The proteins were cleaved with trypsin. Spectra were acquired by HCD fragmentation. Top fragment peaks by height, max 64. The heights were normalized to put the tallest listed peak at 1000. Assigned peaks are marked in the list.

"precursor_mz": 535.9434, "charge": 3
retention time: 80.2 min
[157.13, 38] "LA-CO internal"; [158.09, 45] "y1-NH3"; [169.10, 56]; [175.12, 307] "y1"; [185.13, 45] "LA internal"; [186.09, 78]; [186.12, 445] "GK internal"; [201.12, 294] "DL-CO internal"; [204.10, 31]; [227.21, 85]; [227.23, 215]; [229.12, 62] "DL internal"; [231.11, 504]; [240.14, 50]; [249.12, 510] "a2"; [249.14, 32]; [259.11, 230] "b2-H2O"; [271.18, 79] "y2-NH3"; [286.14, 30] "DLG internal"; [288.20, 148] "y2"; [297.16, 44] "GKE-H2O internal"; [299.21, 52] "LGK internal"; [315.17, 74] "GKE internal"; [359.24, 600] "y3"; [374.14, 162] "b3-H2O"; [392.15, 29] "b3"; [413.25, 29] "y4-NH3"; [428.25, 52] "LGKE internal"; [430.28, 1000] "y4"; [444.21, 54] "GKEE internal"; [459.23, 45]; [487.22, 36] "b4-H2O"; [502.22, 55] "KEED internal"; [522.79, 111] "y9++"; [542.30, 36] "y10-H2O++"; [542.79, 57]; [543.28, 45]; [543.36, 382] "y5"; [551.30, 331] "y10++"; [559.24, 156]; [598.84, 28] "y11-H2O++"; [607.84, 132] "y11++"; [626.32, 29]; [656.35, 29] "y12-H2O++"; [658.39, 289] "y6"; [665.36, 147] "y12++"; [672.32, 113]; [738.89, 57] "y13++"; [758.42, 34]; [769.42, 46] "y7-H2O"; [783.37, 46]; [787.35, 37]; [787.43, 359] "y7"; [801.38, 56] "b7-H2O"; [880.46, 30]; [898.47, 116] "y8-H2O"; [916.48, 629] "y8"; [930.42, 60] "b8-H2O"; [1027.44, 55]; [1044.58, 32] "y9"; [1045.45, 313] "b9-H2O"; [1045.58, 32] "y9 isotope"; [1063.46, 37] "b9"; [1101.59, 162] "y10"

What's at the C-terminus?
Arginine, i.e. R.

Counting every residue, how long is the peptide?
14 residues in total.

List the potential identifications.
EFDLGKEEDLAALR
Estimated confidence: 0.99
Other candidates: none found

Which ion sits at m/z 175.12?
Peak m/z 175.12 -> y1: the last residue (R), charge 1+.

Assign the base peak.
You are looking at y4 at m/z 430.28, which corresponds to the last 4 residues (AALR), charge 1+.

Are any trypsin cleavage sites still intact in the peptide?
1 missed: after K6.